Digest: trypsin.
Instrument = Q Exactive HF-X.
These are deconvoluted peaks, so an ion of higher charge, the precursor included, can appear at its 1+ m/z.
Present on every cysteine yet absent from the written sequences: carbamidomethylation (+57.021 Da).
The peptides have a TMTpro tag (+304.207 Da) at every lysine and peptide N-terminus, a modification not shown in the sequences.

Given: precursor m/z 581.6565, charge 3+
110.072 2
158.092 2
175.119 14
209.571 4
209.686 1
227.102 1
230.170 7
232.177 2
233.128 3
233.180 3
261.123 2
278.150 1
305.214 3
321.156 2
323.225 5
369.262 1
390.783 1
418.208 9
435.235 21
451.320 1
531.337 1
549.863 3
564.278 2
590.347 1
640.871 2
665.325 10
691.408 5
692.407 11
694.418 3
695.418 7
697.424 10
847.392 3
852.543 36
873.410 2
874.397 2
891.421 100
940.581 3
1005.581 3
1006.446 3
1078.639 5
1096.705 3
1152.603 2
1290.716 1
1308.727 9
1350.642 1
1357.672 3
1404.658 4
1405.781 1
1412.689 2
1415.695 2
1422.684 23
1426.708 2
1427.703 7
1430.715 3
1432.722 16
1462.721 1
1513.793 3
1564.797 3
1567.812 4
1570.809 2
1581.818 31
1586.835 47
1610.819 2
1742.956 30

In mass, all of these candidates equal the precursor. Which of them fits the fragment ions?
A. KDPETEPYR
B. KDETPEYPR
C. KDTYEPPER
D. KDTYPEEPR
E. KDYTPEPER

Candidate A: KDPETEPYR. Matched b and y fragment ions: 12 for A, 9 for B, 5 for C, 5 for D and 5 for E.

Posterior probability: 99%
Interpreted peaks: {"175.119": "y1 +R", "435.235": "y3 +PY", "564.278": "y4 +E", "665.325": "y5 +T", "891.421": "y7 +PE", "1006.446": "y8 +D", "369.262": "b1^2 +K", "852.543": "b2 +D", "1078.639": "b4 +PE", "590.347": "b5^2 +T", "1308.727": "b6 +E", "1405.781": "b7 +P", "158.092": "y1-NH3", "321.156": "y2-NH3", "418.208": "y3-NH3", "873.410": "y7-H2O", "874.397": "y7-NH3", "1290.716": "b6-H2O", "1742.956": "precursor", "227.102": "int PE", "233.128": "int PY-CO", "261.123": "int PY", "305.214": "intact tag"}